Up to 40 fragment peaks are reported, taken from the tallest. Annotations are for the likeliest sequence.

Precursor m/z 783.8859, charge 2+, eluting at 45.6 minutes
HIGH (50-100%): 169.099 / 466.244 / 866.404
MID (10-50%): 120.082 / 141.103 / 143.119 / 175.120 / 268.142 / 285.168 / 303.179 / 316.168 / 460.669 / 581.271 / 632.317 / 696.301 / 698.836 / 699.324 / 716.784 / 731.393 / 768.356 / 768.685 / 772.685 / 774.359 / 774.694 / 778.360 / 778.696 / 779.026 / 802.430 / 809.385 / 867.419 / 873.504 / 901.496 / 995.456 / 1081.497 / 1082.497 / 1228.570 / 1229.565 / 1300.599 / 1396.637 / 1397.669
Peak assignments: {"120.08": "Imm-F", "143.12": "a2", "175.12": "y1", "285.17": "y3-H2O", "303.18": "y3", "316.17": "internal-PAF", "466.24": "y4", "581.27": "y5", "696.30": "y6", "698.84": "y13 2+", "809.39": "y7", "866.40": "y8", "1081.50": "y10", "1082.50": "y10 13C", "1228.57": "y11", "1229.57": "y11 13C"}
First choice: AVPAFSQGLDDYGAR - 0.99
Modifications: none; Theoretical neutral mass: 1565.7474 Da; Explained intensity: 47%; Cleavages seen: 10 of 14; Species: Homo sapiens; Precursor neutral mass: 1565.757 Da; Residues whose order the peaks leave open: A1-V2, P3-A4, S6-Q7, G13-A14

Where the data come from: The specimen is from Homo sapiens. The fragments were produced by HCD.